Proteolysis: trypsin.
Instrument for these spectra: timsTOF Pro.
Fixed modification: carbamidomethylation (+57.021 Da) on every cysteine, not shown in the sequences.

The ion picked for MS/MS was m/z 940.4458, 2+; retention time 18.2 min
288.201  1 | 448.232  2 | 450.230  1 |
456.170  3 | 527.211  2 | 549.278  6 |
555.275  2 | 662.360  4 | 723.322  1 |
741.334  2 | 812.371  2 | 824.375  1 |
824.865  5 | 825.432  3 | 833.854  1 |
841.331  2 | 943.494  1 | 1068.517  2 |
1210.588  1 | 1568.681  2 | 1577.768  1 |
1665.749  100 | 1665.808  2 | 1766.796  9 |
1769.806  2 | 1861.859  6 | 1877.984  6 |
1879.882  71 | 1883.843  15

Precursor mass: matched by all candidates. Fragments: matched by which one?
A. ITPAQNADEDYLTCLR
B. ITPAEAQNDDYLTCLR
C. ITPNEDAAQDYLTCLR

(C)
A count of matched b and y ions gives 8 for A, 8 for B and 13 for C.

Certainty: very high
Labelled peaks: y2 at 288.201 | y3 at 448.232 | y4 at 549.278 | y5 at 662.360 | y6 at 825.432 | y8 at 1068.517 | y10 at 1210.588 | y13 at 1568.681 | y14 at 1665.749 | y15 at 1766.796 | b5 at 555.275 | b7 at 741.334 | b8 at 812.371 | y14-18^2 at 824.375 | y14-17^2 at 824.865 | b7-18 at 723.322 | p at 1879.882 | int(PNED) at 456.170 | int(PNEDA) at 527.211